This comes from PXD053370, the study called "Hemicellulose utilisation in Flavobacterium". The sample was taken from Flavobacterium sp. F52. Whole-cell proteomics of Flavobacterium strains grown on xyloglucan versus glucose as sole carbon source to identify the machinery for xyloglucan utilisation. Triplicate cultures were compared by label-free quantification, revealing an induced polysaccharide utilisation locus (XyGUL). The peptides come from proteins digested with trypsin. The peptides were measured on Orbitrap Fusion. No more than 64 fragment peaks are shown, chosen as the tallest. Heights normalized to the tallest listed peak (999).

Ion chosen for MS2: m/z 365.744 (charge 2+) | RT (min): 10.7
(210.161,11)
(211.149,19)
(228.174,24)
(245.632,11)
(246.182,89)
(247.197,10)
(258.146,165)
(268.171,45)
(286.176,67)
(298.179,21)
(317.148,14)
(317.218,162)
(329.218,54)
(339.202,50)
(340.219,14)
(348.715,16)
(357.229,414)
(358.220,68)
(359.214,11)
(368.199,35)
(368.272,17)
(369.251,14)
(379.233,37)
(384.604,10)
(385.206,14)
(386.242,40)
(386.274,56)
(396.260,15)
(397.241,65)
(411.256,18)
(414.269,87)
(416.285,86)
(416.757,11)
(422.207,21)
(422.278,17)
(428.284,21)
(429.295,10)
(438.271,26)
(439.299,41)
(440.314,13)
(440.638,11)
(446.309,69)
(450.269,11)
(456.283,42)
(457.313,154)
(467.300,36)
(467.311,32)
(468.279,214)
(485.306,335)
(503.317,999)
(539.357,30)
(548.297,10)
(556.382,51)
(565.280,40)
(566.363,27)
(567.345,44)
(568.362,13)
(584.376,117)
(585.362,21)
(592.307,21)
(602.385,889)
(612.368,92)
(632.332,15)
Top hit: KVSVAVK, 99%
Modified residues: none; Formula: C33H63N9O9; Calculated monoisotopic mass: 729.4749 Da; Cleavages seen: 6 of 6; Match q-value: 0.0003; Order not shown by the fragments: none
Peaks accounted for: b2-H2O (210.161), b2 (228.174), y2 (246.182), internal-SVA (258.146), internal-VSV (286.176), b3-NH3 (298.179), y3 (317.218), p-NH3++ (357.229), a4 (386.274), b4-H2O (396.260), b4-NH3 (397.241), b4 (414.269), y4 (416.285), a5 (457.313), b5-H2O (467.300), b5-NH3 (468.279), b5 (485.306), y5 (503.317), a6 (556.382), b6-H2O (566.363), b6-NH3 (567.345), b6 (584.376), y6-NH3 (585.362), y6 (602.385)